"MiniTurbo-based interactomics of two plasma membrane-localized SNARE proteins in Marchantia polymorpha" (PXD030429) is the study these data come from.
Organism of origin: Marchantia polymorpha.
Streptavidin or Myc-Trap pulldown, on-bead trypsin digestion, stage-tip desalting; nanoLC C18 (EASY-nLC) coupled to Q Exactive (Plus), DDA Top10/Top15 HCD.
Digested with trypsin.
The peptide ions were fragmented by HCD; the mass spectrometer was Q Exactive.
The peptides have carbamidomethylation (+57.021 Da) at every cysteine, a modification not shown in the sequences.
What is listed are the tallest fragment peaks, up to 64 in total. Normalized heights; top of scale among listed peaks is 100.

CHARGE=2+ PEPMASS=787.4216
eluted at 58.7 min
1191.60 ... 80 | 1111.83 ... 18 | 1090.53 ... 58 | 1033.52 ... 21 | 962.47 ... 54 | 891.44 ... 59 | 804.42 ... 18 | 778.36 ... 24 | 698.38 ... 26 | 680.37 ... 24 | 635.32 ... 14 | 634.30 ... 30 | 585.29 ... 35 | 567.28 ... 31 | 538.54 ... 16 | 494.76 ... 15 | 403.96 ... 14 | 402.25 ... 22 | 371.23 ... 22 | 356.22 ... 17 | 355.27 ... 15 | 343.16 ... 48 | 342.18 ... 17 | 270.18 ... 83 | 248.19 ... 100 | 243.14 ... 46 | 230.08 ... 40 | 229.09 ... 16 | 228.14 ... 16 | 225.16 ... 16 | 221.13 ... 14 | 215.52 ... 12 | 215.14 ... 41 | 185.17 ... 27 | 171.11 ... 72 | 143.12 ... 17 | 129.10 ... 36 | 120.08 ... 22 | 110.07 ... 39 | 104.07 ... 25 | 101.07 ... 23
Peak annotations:
- y6, 634.30
- y8 +GI, 804.42
- y9 +S, 891.44
- y10 +A, 962.47
- y11 +A, 1033.52
- y12 +G, 1090.53
- y13 +T, 1191.60
- b2 +VA, 171.11
- b3 +V, 270.18
- y1-H2O, 129.10
- a2, 143.12
- internal-GIG, 228.14
- internal-VITG, 371.23
Match: VAVITGAASGIGEETAK - very likely, 90%
PTMs: none
Elemental formula: C67H116N18O25
Calculated mass: 1572.8359 Da
Mass error: -4.6 ppm
Share of listed intensity explained: 43%
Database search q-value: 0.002
Species: Marchantia polymorpha